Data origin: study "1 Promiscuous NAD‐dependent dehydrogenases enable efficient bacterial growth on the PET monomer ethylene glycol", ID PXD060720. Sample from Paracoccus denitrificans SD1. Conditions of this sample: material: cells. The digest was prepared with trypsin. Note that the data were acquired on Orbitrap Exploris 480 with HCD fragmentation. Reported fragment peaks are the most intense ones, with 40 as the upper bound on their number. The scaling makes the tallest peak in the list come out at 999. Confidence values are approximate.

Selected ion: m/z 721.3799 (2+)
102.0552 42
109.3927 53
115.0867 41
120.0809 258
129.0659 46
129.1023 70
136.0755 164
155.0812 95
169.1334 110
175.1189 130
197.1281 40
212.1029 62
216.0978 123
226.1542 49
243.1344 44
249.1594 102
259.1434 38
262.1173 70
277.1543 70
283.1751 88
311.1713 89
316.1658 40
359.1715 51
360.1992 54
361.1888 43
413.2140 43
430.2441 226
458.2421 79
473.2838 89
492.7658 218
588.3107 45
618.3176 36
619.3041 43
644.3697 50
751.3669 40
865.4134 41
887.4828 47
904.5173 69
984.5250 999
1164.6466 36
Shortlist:
1. FGGPVPGWLEQVR	high, 99%
Modified residues: none | Formula: C68H100N18O17 | Error: -4.3 ppm | Bond coverage: 6 of 12 | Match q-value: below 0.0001 | Protein: Monooxygenase, FAD-binding protein (Pden_0546, A1AZG4) | Protein's organism: Paracoccus denitrificans | Order taken from the database: F1-G3, G7-W8, L9-V12
Matched peaks: 175.1189: y1 | 644.3697: y5 | 887.4828: y7 | 984.5250: y8 | 492.7658: y8++ | 262.1173: b3 | 359.1715: b4 | 458.2421: b5 | 430.2441: a5 | 155.0812: internal-GP | 169.1334: internal-PV-CO | 197.1281: internal-PV | 212.1029: internal-GGP | 243.1344: internal-LE | 311.1713: internal-GGPV | 102.0552: E immonium | 120.0809: F immonium